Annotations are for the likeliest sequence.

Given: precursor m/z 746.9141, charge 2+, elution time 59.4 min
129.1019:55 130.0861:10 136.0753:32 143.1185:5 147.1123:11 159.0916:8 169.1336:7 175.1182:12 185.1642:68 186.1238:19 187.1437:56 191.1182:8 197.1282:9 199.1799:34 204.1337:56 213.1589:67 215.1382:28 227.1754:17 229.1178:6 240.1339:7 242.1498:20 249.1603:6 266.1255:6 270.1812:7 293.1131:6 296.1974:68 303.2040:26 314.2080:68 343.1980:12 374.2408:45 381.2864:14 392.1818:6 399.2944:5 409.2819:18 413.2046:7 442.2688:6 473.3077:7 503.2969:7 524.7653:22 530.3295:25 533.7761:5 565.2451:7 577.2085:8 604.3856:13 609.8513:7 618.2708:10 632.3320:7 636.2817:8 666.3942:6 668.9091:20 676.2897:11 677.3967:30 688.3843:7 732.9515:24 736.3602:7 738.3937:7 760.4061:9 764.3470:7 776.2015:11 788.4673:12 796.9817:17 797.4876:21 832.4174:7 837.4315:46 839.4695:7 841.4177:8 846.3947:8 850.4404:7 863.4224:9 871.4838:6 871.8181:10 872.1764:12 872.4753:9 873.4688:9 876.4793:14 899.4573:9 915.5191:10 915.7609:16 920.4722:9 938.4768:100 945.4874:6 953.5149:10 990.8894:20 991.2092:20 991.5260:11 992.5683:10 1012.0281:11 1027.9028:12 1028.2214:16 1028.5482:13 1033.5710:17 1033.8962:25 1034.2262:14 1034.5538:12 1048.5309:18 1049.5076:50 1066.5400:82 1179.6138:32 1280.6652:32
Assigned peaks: y1-18 129.1019; y1-17 130.0861; y1 147.1123; a2 185.1642; y2-18 186.1238; LT-28 internal 187.1437; LT-18 internal 197.1282; y2 204.1337; b2 213.1589; LT internal 215.1382; IQ internal 242.1498; VAV internal 270.1812; b3-18 296.1974; y3 303.2040; b3 314.2080; TIQ internal 343.1980; y4 374.2408; b4-18 409.2819; y5 473.3077; y10-18^2 524.7653; y6 530.3295; y10^2 533.7761; y12-17^2 632.3320; y7 677.3967; y13-18^2 688.3843; precursor-17^2 738.3937; y8 837.4315; y9-18 920.4722; y9 938.4768; b8-18 945.4874; y10-18 1048.5309; y10-17 1049.5076; y10 1066.5400; y11 1179.6138; y12 1280.6652
Possible identities:
- VLTIQTC(+57.02)FGVAVGK: 0.99
PTMs: carbamidomethylation on C7; Elemental formula: C67H113N17O19S; Precursor error: +1.1 ppm; Intensity explained: 61%; Species: Mus musculus; Precursor neutral mass: 1491.814 Da; Stretches of unproven order: V1-L2

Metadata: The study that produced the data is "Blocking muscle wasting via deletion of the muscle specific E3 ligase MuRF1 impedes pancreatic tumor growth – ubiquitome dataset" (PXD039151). The specimen is from Mus musculus. Conditions of this sample: material: tibialis anterior muscle (pooled); extract: diGly (K-ε-GG) ubiquitin remnant peptide enrichment. Proteolytic enzyme: trypsin. Acquisition: HCD on Orbitrap Fusion Lumos.